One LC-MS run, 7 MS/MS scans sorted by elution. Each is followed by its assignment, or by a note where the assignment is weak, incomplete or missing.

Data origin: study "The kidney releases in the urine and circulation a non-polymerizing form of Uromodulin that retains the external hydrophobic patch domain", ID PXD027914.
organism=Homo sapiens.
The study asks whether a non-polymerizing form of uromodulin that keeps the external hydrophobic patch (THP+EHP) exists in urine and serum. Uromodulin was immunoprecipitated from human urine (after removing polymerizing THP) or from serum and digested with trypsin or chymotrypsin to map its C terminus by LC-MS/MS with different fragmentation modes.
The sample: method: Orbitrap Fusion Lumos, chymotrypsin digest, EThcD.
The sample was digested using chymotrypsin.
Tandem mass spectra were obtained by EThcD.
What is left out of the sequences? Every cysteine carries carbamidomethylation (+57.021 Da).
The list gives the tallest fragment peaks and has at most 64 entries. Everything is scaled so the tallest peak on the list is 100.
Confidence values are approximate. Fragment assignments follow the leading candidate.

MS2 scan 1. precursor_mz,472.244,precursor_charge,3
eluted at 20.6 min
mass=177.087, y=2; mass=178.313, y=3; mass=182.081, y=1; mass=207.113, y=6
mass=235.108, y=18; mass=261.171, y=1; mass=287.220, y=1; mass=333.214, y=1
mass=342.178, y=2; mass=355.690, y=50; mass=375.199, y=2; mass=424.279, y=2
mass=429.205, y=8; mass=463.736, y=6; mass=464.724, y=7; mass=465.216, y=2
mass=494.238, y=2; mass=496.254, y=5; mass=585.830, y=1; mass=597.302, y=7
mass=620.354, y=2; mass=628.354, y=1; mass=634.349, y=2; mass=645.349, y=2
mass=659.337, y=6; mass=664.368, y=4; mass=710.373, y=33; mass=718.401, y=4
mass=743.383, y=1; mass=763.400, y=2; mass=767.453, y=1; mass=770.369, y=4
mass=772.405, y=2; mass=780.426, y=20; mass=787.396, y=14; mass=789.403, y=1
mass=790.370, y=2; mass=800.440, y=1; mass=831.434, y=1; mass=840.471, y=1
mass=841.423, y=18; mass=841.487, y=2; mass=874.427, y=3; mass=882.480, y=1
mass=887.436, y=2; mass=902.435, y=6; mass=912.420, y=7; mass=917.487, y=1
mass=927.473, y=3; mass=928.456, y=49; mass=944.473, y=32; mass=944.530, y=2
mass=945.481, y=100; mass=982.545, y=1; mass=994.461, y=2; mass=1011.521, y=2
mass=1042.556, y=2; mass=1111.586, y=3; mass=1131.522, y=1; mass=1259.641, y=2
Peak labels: no ion series assigned
Match: unassigned
Precursor neutral mass: 1413.710 Da

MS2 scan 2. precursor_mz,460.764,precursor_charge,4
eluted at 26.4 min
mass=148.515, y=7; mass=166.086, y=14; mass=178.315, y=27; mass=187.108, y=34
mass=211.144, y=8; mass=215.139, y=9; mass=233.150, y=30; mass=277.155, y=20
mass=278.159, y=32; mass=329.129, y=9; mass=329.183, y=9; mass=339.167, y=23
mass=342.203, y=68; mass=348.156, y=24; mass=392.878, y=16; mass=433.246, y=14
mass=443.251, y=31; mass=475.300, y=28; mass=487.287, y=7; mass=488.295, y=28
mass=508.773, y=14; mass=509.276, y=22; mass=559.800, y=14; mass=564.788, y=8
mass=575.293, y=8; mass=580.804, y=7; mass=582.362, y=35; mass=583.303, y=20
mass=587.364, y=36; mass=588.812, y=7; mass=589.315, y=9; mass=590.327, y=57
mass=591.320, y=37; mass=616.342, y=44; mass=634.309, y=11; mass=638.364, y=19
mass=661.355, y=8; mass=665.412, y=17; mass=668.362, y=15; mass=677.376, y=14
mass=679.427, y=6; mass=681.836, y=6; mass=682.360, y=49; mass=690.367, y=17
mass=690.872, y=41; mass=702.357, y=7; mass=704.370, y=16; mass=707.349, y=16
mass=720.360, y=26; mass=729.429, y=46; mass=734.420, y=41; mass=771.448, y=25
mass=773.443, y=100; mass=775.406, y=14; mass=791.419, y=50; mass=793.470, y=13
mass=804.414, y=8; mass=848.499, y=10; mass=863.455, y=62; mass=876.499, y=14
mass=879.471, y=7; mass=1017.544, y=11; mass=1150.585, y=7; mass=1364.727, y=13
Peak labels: no ion series assigned
Match: no confident match
Precursor neutral mass: 1839.027 Da

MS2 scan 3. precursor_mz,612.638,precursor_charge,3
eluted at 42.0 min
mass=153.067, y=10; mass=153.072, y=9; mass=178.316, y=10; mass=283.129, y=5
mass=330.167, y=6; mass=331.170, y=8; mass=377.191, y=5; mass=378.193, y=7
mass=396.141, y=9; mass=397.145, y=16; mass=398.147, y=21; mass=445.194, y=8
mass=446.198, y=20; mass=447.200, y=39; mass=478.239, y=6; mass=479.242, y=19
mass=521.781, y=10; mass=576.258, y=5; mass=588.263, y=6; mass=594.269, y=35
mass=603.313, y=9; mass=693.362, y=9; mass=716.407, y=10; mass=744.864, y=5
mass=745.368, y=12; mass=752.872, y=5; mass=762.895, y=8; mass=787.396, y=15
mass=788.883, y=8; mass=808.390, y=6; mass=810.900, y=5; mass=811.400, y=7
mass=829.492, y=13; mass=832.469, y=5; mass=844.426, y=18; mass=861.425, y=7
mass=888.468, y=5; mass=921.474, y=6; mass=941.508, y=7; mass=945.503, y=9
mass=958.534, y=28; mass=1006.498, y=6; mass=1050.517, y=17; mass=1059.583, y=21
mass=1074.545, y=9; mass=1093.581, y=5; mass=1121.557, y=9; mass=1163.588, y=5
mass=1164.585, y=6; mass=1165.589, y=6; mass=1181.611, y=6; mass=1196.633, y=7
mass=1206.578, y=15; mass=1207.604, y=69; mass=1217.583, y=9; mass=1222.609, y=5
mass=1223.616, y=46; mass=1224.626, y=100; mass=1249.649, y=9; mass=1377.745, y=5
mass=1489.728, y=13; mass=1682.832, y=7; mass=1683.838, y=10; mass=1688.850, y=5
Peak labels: 752.87 (y12++); 588.26 (z4); 787.40 (z6 +AK); 744.86 (z12++); 693.36 (c6); 808.39 (c7 +D); 921.47 (c8 +L); 1050.52 (c9 +E); 1121.56 (c10 +A); 1249.65 (c11 +K); 1377.75 (c12 +K); 762.90 (c13++ +M(ox)); 844.43 (c14++ +Y); 1489.73 (z12+H); 330.17 (int TDL)
Match: LMSDKTDLEAKKM(ox)YF
Conf.: 99%
Other candidates: none found
Matched intensity: 16% | Backbone bonds with an ion: 10 of 14 | Precursor neutral mass: 1834.892 Da | Residues the ladder does not order: L1-S3, D4-T6

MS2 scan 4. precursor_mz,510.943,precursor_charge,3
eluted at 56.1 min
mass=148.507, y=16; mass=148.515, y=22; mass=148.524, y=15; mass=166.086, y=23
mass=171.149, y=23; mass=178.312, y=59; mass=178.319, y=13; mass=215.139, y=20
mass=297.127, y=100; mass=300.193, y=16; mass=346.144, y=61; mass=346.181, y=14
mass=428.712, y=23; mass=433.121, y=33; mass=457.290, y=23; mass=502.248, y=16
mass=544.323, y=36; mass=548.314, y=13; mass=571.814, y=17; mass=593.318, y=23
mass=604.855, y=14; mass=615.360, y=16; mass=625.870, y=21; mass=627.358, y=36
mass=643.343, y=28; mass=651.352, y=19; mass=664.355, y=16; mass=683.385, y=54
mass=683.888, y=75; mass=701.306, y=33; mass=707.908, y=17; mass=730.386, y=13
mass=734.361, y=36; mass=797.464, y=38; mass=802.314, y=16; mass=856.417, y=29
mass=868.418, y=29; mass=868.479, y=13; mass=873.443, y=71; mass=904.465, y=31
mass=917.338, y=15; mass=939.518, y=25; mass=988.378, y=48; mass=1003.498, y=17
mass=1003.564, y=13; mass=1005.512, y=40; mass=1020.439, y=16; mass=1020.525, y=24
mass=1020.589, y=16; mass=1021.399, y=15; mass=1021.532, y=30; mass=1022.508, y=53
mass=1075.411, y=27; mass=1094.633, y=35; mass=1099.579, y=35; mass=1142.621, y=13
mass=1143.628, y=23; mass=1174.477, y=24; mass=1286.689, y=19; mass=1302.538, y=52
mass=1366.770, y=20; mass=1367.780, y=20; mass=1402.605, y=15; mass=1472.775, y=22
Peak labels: 593.32 (z5); 664.36 (z6 +A); 1142.62 (z10); 571.81 (z10++); 868.48 (c7); 939.52 (c8 +A); 548.31 (c9++ +R); 604.86 (c10++ +I); 1366.77 (c12 +TG); 683.89 (c12++); 1143.63 (z10+H); 1367.78 (c12 isotope)
Match: VSWQPPRARITGY
Conf.: 70%
Other candidates: none found
Precursor neutral mass: 1529.807 Da

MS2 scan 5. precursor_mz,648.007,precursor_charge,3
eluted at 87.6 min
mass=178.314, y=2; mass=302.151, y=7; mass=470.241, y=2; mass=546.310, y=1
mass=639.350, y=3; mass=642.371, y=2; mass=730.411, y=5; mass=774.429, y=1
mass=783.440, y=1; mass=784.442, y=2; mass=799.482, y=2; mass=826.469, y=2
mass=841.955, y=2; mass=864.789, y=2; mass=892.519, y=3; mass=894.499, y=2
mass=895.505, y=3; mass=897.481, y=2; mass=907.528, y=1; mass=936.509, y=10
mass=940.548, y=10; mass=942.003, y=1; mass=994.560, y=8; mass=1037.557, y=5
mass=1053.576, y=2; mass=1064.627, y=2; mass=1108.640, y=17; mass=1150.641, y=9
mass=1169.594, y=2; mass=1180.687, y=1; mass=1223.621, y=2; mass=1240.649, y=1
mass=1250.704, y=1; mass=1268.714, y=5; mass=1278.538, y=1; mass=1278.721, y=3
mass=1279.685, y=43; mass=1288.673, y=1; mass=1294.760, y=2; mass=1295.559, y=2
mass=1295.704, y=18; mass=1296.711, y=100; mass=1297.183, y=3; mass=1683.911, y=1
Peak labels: no ion series assigned
Match: unassigned
Precursor neutral mass: 1940.999 Da
A peptide near this m/z would explain some peaks: ELTGPKSLPAPW [z=2] - 302.15 (y2); 470.24 (y4); 826.47 (b8); 895.51 (y8); 994.56 (b10); 1053.58 (y10)

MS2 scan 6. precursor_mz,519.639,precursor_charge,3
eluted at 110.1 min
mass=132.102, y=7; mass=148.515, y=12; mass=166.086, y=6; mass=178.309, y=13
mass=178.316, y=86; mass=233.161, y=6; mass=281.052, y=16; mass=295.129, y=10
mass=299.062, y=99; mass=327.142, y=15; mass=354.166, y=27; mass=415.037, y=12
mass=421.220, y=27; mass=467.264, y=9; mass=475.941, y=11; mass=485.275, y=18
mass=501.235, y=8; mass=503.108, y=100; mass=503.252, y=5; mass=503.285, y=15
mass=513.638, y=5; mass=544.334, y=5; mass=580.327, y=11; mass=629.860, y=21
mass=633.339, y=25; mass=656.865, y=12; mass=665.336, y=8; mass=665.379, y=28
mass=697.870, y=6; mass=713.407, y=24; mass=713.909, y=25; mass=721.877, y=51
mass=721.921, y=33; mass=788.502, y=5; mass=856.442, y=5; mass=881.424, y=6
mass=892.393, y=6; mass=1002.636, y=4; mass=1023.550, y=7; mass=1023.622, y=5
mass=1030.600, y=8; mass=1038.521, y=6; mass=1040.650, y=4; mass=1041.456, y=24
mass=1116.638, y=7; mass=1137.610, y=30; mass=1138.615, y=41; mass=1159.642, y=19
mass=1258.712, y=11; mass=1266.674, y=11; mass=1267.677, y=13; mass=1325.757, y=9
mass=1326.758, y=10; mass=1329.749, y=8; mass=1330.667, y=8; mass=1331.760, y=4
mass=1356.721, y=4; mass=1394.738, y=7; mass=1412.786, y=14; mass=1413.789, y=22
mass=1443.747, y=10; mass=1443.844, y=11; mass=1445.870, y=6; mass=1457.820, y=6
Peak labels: 132.10 (y1 +L); 544.33 (y5); 1325.76 (z12); 1412.79 (z13 +S); 656.87 (b12++); 713.41 (b13++ +L); 233.16 (c2 +KS); 1030.60 (c9); 1159.64 (c10 +E); 580.33 (c10++); 1258.71 (c11 +V); 629.86 (c11++); 1329.75 (c12 +A); 665.38 (c12++); 721.92 (c13++ +L); 1326.76 (z12+H); 1413.79 (z13+H); 513.64 (precursor-H2O+++); 713.91 (b13++ isotope)
Match: KSRLDTLAQEVALL
Conf.: 98%
Other candidates: none found
Matched intensity: 26% | Backbone bonds with an ion: 7 of 13 | Precursor neutral mass: 1555.895 Da | Residues the ladder does not order: R3-Q9

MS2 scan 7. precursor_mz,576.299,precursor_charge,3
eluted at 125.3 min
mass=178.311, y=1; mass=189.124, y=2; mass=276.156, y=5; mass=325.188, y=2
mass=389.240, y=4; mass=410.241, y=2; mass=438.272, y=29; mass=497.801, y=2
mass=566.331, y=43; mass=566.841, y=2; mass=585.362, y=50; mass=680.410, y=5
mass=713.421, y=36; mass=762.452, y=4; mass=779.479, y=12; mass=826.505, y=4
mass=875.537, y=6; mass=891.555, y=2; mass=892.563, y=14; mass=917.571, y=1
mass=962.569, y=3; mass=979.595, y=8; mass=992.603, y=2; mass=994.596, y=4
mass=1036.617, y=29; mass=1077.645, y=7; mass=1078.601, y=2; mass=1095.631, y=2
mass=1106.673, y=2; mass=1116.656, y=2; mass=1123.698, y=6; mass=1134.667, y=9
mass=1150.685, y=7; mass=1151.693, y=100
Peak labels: no ion series assigned
Match: not identified
Precursor neutral mass: 1725.875 Da